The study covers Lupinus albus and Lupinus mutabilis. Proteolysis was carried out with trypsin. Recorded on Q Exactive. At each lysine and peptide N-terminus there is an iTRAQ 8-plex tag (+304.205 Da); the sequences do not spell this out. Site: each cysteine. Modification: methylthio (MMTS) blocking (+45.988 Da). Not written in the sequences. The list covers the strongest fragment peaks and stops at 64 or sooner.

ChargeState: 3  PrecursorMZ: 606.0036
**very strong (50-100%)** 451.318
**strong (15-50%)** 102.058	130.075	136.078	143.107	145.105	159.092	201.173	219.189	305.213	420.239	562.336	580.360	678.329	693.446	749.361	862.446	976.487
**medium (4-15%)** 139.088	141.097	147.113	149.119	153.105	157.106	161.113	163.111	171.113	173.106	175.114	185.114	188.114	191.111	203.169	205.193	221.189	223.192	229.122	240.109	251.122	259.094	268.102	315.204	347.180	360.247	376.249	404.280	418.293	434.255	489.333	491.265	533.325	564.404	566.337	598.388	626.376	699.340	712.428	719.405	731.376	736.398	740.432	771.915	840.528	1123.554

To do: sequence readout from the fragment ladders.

Neutral mass 1814.989 Da (precursor m/z 606.0036, 3+).

Reading the y ions from the C-terminus, with water plus a proton (19.018) as the start:
y1 451.318: +432.300 = K(+304.21)
y2 580.360: +129.042 = E
y3 693.446: +113.086 = L/I
Beyond the last y ion, up to the whole peptide (MH+): 1122.55 = a stretch that the mass alone does not identify

b series read N-terminus first; origin at a proton (1.007):
b1 420.239: +419.232 = D with the terminal +304.21
b3 678.329: +258.090 = maybe E + E
b4 749.361: +71.032 = A
b5 862.446: +113.085 = L/I
b6 976.487: +114.041 = N
b7 1123.554: +147.067 = F
From the final b ion to the whole peptide (MH+ minus water): 674.43 = a stretch that the mass alone does not identify

What the steps support is D(258.090 Da)ALNFLEK; they leave the rest open. I and L are not distinguished.

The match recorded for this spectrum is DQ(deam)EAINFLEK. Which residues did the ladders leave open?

Gap 258.090 -> Q(deam)E (258.085)
Calculated mass 1814.988 Da; observed 1814.989 Da.

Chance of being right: 0.95
Peak assignments: 451.318 (y1), 749.361 (b4), 580.360 (y2), 976.487 (b6), 678.329 (b3), 862.446 (b5), 420.239 (b1), 305.213 (cleaved tag), 693.446 (y3), 1123.554 (b7)